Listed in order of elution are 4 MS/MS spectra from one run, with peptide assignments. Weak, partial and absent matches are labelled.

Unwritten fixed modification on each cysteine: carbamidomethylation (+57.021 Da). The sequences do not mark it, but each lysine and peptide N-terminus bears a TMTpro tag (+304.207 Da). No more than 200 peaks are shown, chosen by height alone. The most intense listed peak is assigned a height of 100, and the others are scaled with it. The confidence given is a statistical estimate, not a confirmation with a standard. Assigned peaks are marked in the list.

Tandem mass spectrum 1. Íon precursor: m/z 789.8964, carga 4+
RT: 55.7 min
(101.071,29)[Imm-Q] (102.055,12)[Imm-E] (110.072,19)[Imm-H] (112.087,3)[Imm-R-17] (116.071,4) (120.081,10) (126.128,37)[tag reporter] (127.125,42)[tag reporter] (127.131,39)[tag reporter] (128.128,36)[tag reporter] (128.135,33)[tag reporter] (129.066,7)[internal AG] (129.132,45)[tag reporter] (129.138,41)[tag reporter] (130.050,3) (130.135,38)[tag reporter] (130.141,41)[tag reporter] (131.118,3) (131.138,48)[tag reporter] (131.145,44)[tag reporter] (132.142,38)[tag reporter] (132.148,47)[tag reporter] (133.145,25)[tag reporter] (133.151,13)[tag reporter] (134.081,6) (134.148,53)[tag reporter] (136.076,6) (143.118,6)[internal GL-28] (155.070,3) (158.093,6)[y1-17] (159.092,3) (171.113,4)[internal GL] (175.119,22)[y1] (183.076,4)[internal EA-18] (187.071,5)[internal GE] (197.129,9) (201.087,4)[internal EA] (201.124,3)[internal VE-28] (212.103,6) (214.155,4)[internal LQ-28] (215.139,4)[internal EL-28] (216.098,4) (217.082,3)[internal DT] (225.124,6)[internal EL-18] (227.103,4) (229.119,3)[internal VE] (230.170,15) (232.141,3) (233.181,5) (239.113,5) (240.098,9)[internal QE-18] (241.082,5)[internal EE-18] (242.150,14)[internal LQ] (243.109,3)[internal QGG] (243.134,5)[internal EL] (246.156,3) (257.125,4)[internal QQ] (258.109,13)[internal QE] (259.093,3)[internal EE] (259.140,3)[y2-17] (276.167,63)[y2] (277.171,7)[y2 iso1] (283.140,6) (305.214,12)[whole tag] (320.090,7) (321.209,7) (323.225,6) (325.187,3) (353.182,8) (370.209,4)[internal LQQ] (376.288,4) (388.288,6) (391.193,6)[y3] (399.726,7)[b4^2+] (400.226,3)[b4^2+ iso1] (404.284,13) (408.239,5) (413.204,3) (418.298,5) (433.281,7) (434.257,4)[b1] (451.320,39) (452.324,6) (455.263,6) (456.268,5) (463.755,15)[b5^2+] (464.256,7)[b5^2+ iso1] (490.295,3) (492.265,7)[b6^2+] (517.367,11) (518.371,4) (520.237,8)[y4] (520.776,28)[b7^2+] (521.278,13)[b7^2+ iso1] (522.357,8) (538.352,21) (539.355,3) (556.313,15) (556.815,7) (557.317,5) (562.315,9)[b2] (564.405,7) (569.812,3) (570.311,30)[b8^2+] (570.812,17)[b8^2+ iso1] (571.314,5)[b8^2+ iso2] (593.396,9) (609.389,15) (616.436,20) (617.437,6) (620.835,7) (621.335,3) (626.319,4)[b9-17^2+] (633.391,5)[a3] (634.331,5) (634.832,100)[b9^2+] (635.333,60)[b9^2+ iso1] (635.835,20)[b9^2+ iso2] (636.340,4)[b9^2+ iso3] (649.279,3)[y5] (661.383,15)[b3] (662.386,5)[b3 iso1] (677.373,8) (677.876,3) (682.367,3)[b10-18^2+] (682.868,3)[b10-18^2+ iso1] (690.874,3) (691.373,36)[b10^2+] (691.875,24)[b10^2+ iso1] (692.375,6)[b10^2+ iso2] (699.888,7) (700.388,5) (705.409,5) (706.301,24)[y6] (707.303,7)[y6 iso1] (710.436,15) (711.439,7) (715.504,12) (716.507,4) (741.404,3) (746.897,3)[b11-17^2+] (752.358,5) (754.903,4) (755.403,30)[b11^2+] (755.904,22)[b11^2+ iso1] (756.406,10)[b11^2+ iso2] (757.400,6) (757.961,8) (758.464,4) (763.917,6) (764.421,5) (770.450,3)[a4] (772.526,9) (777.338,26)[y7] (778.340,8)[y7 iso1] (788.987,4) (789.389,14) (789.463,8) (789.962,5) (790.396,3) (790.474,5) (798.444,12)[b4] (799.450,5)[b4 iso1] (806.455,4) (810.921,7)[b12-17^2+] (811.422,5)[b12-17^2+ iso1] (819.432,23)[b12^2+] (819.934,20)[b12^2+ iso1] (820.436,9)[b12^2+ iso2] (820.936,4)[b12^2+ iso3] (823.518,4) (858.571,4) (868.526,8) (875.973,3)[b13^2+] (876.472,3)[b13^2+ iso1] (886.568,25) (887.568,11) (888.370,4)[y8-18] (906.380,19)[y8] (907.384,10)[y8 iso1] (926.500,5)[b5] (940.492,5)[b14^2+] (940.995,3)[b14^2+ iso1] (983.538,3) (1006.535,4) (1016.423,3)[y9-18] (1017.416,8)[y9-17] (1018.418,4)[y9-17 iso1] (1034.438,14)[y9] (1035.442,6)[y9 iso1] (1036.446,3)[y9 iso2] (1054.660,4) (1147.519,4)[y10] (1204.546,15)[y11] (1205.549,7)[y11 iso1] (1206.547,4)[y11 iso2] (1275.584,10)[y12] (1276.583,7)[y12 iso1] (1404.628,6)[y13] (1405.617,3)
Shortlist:
- EQVHQGGVELQQLEAGLQEAGEEDTR selected as M+2 - 99%
Backbone bonds with an ion: 25 of 25; Measured neutral mass: 3155.556 Da (M+2 peak); Residues the ladder does not order: none

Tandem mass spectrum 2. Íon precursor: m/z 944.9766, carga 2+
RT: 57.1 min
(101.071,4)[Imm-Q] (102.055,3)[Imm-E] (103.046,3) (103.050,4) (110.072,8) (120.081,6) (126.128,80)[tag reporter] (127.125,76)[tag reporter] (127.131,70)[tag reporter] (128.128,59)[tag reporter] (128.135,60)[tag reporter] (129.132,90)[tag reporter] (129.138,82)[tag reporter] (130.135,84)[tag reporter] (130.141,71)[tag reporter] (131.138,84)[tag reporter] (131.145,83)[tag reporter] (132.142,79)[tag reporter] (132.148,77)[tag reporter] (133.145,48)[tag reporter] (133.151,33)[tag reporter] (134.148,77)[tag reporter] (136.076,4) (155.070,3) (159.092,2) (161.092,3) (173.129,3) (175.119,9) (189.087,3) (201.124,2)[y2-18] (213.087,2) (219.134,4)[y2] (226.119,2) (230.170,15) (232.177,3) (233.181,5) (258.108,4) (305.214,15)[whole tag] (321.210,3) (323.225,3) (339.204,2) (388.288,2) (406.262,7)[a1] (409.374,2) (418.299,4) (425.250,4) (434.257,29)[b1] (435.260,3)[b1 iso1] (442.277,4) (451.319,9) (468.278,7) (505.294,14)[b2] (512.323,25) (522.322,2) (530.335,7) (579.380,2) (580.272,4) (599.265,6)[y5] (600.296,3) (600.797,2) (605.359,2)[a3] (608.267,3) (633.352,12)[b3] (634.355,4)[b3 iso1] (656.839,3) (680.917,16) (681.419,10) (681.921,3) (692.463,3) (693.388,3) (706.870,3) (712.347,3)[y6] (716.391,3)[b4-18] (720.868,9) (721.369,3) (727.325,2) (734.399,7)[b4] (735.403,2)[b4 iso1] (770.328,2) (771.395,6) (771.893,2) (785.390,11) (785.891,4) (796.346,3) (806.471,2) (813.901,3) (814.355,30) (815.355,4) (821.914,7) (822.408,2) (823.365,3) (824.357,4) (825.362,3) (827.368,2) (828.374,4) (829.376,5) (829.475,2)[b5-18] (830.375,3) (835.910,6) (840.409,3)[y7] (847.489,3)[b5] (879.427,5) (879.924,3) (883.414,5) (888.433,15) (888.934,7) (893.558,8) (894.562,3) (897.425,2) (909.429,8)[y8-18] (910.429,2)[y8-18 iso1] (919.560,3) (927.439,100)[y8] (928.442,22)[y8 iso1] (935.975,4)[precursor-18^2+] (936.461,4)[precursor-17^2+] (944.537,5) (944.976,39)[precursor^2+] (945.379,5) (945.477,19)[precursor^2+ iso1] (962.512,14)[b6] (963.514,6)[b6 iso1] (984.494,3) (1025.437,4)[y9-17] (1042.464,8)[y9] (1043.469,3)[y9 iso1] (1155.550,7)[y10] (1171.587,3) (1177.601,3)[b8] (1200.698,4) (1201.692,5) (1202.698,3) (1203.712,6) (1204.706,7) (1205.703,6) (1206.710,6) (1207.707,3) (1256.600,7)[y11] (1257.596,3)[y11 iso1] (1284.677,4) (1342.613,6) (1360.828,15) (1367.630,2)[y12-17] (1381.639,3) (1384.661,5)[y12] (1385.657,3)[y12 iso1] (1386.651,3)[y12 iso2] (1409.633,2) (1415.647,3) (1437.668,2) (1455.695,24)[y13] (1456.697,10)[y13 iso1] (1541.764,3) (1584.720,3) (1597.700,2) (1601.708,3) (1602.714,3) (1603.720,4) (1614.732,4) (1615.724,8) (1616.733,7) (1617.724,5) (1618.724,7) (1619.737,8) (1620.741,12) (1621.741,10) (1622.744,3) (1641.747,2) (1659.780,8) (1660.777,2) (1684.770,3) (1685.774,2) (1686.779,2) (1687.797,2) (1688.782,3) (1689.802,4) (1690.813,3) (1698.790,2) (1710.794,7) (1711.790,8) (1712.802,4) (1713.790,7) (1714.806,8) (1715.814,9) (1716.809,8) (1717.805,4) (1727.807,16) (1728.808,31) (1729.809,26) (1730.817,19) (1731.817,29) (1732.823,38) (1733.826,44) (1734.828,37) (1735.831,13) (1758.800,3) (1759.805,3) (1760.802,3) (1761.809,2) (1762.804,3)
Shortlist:
- EAQTLDSQIQETSI with a sodium ion in place of a proton (+21.982 Da); the site is not settled - 90%
Measured neutral mass: 1887.939 Da

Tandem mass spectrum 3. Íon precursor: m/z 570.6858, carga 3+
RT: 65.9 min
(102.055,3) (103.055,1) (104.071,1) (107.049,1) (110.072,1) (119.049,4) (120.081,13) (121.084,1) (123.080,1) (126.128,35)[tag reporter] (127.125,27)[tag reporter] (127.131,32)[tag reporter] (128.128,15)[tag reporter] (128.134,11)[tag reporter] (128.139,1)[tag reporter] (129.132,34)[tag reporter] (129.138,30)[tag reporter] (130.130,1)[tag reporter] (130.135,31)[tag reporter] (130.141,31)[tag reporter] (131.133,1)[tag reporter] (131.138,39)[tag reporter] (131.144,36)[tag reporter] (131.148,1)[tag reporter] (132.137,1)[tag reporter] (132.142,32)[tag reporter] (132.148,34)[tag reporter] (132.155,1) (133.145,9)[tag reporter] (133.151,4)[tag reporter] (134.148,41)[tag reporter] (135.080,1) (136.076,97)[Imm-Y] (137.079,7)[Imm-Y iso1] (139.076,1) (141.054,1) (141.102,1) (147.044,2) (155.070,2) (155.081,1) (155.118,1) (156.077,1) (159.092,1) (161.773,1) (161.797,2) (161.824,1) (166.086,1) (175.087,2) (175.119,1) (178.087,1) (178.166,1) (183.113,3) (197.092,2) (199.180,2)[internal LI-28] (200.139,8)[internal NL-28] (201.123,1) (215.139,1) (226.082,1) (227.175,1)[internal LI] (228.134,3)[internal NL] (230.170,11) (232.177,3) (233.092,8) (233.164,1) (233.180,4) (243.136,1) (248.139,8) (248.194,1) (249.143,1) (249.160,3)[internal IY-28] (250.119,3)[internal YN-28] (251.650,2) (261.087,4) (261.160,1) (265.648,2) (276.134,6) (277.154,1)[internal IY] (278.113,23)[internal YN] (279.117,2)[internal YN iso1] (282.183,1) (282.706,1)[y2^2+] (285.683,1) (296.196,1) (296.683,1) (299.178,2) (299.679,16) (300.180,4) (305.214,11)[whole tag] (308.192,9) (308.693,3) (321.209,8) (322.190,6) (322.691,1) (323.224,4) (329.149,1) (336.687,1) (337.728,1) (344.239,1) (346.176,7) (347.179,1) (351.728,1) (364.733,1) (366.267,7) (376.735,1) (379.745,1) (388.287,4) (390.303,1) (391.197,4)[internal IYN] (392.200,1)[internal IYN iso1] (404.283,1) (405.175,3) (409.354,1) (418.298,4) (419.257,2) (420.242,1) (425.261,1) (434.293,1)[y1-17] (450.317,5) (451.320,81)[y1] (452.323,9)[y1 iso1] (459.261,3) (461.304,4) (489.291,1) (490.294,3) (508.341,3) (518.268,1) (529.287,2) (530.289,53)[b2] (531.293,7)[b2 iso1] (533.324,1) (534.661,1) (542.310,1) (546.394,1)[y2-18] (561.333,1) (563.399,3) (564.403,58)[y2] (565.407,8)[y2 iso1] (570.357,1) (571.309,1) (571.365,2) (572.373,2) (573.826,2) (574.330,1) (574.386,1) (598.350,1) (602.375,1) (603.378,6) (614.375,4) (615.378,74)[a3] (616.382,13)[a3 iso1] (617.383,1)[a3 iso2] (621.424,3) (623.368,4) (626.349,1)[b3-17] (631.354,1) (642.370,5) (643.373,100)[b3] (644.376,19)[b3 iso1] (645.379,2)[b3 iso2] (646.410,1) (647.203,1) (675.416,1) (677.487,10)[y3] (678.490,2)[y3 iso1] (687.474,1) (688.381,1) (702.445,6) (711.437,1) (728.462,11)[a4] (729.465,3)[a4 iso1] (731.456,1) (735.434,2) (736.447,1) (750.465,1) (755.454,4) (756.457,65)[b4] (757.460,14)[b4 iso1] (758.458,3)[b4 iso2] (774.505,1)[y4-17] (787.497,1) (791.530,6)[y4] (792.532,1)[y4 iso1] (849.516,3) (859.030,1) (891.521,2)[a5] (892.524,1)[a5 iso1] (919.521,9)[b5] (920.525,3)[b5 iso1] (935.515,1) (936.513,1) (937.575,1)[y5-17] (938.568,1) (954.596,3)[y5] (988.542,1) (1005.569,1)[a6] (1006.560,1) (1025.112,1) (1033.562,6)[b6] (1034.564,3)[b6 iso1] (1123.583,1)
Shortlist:
- D(-18.01)QLIYNLLK - 65%
- another sequence or form - 35%
Measured neutral mass: 1709.036 Da

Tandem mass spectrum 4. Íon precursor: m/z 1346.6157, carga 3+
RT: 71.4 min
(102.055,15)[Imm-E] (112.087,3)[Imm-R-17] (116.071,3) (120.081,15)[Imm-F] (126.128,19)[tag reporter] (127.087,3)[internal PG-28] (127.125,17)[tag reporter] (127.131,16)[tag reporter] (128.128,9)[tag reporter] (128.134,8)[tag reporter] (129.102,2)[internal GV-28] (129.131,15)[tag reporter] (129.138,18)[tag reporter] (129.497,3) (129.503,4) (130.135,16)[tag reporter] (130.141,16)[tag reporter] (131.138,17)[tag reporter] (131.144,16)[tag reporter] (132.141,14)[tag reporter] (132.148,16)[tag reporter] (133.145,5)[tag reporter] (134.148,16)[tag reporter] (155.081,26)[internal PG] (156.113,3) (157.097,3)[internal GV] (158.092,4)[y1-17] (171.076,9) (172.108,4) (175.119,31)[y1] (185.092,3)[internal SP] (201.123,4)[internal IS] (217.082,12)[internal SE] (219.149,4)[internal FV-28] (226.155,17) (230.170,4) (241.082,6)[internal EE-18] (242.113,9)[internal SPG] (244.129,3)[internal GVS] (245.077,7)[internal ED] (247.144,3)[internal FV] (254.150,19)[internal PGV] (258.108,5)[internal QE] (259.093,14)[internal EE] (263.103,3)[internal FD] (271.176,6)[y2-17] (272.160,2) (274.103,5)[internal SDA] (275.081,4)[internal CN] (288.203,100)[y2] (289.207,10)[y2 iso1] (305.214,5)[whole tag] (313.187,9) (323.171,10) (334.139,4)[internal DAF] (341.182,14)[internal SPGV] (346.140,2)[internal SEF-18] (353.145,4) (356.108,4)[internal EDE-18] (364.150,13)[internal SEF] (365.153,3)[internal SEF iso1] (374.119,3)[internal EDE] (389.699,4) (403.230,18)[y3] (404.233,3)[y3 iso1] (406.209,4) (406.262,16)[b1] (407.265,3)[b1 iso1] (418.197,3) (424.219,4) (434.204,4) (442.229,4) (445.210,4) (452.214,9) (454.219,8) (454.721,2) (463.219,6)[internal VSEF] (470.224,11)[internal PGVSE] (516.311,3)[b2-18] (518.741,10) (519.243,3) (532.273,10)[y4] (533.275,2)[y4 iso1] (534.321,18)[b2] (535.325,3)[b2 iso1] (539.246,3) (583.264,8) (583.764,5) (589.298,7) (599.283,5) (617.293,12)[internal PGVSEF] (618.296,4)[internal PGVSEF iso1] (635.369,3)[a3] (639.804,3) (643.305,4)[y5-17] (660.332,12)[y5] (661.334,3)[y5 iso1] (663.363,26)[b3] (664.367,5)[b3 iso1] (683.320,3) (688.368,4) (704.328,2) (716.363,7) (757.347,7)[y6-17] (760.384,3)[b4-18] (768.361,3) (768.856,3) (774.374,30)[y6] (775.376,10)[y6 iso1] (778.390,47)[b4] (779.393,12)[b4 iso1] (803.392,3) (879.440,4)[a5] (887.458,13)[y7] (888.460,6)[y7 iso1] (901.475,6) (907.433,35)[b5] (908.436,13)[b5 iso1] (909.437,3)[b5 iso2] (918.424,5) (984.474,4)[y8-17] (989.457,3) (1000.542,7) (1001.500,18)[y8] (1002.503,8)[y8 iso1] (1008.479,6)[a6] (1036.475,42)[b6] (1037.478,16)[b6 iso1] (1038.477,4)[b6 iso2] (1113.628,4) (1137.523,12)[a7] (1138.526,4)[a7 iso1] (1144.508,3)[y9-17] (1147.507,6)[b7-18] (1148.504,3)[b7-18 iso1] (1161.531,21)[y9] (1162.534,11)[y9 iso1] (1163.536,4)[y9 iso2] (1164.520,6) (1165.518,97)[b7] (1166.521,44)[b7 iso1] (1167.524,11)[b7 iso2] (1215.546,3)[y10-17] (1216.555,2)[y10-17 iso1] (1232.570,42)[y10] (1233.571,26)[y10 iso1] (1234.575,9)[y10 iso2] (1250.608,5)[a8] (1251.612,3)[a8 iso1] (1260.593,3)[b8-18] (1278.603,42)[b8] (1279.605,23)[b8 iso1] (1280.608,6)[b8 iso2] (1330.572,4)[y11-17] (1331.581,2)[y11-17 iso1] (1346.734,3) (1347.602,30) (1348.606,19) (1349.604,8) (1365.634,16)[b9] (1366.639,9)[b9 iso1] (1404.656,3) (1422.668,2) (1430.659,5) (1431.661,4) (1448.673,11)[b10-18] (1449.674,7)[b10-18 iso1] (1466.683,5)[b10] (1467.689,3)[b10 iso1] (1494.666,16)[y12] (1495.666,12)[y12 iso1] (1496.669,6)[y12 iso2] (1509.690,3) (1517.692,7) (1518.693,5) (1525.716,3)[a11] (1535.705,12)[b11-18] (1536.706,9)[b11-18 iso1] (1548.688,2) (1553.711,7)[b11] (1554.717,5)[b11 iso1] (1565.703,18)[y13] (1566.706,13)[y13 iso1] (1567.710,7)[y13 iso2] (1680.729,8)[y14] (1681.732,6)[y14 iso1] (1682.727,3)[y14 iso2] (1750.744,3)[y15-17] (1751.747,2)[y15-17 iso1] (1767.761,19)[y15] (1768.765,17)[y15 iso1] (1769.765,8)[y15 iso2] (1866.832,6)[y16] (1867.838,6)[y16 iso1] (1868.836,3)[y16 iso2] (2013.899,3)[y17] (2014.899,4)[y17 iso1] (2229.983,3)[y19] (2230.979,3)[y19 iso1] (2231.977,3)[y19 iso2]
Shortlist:
- TQEDEEEISTSPGVSEFVSDAFDACNLNQEDLR selected as M+2 - 99%
Backbone bonds with an ion: 28 of 32; Measured neutral mass: 4036.825 Da (M+2 peak); Residues the ladder does not order: P12-V14, S15-E16, F22-D23

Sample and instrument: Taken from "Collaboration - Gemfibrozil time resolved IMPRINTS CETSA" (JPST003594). Derived from Homo sapiens. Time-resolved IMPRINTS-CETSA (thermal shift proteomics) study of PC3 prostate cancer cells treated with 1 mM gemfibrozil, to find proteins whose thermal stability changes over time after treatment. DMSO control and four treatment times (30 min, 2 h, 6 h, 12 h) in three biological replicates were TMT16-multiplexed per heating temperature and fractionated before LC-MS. Sample conditions: strain: PC3; fraction: 18. Protein cleavage by trypsin. MS instrument: Q Exactive | fragmentation: HCD.